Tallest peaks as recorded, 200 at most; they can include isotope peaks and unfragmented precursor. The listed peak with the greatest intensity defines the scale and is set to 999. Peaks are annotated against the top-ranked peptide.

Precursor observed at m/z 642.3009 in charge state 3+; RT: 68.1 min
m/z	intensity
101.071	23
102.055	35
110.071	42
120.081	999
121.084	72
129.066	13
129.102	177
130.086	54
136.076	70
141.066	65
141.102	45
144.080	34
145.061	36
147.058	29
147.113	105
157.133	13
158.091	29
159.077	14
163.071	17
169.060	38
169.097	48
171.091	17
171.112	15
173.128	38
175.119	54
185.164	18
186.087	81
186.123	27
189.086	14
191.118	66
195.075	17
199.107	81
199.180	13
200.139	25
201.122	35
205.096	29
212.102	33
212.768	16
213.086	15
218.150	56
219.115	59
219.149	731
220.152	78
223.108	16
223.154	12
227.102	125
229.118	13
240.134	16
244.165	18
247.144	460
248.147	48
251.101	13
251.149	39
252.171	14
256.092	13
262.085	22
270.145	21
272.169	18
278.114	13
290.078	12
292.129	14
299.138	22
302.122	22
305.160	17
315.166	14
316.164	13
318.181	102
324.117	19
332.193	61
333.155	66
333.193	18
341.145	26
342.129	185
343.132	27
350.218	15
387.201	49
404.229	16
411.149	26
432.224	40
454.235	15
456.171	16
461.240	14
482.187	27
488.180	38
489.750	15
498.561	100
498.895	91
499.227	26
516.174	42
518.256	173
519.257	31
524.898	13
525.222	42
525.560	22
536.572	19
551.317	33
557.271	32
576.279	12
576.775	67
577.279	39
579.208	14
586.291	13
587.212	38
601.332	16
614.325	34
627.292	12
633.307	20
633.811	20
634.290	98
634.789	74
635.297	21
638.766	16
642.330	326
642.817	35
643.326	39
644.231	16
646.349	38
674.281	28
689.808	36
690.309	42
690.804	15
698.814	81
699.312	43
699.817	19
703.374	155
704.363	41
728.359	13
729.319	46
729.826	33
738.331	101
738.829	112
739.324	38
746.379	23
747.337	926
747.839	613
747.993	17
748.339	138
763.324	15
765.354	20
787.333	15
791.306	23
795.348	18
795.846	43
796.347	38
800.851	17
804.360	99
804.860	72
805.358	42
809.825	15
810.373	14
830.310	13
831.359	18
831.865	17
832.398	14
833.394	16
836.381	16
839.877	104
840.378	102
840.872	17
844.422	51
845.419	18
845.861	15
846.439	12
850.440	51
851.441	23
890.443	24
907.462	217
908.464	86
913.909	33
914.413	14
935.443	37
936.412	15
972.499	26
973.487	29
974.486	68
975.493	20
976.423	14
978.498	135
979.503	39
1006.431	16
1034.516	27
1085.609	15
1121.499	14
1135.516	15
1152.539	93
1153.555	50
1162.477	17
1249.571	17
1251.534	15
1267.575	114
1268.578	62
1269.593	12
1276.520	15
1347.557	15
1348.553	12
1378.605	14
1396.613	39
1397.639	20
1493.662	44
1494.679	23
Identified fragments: {"101.071": "internal AG-CO", "102.055": "Imm-E", "120.081": "Imm-F", "121.084": "Imm-F isotope", "129.066": "internal AG", "129.102": "y(1)-H2O", "130.086": "y(1)-NH3", "147.113": "y(1)", "158.091": "internal AN-CO", "186.087": "internal AN", "186.123": "internal GK", "191.118": "internal FA-CO", "199.107": "internal PE-CO", "200.139": "y(2)-H2O", "201.122": "y(2)-NH3", "205.096": "internal GF", "212.102": "internal NP", "218.150": "y(2)", "219.115": "internal FA", "219.149": "a(2)", "220.152": "a(2) isotope", "227.102": "internal PE", "247.144": "b(2)", "248.147": "b(2) isotope", "262.085": "internal DC[+71.0371]-CO", "290.078": "internal DC[+71.0371]", "315.166": "y(3)-NH3", "318.181": "b(3)", "324.117": "internal PED-H2O", "332.193": "y(3)", "333.155": "internal FAN", "333.193": "internal FGK", "341.145": "internal NPE", "342.129": "internal PED", "343.132": "internal PED isotope", "404.229": "a(4)", "432.224": "b(4)", "454.235": "y(9)^2+", "456.171": "internal NPED", "461.240": "y(4)", "489.750": "y(10)^2+", "516.174": "internal PEDC[+71.0371]", "518.256": "y(5)", "519.257": "y(5) isotope", "536.572": "y(15)^3+", "576.775": "y(11)^2+", "577.279": "y(11)^2+ isotope", "587.212": "internal PEDC[+71.0371]A", "634.290": "y(12)^2+", "634.789": "y(12)^2+ isotope", "644.231": "internal PEDC[+71.0371]AG", "646.349": "y(6)", "689.808": "y(13)-H2O^2+", "690.309": "y(13)-H2O^2+ isotope", "690.804": "y(13)-H2O^2+ 2nd isotope", "698.814": "y(13)^2+", "699.312": "y(13)^2+ isotope", "699.817": "y(13)^2+ 2nd isotope", "703.374": "y(7)", "738.331": "y(14)-H2O^2+", "738.829": "y(14)-NH3^2+", "739.324": "y(14)-NH3^2+ isotope", "747.337": "y(14)^2+", "747.839": "y(14)^2+ isotope", "748.339": "y(14)^2+ 2nd isotope", "795.348": "y(15)-H2O^2+", "795.846": "y(15)-NH3^2+", "796.347": "y(15)-NH3^2+ isotope", "804.360": "y(15)^2+", "804.860": "y(15)^2+ isotope", "805.358": "y(15)^2+ 2nd isotope", "831.359": "y(16)-NH3^2+", "831.865": "y(16)-NH3^2+ isotope", "839.877": "y(16)^2+", "840.378": "y(16)^2+ isotope", "840.872": "y(16)^2+ 2nd isotope", "845.861": "b(16)-NH3^2+", "850.440": "y(8)", "851.441": "y(8) isotope", "890.443": "y(9)-NH3", "907.462": "y(9)", "908.464": "y(9) isotope", "978.498": "y(10)", "979.503": "y(10) isotope", "1135.516": "y(11)-NH3", "1152.539": "y(11)", "1249.571": "y(12)-H2O", "1267.575": "y(12)", "1268.578": "y(12) isotope", "1378.605": "y(13)-H2O", "1396.613": "y(13)", "1493.662": "y(14)"}
Proposed peptide: VFANPEDC[+71.0371]AGFGKGENAK, highly likely
Modifications: propionamide on C8
Molecular formula: C83H125N23O28S
Precursor mass error: +1.2 ppm
Cleavages seen: 16 of 17
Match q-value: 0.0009
Precursor neutral mass: 1923.881 Da
Order not shown by the fragments: V1-F2

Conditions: Taxonomy: Mus musculus. Sample conditions: genotype: wild type; material: intestine; extract: integral membrane fraction (carbonate-extracted); time: adult. The protease here was trypsin.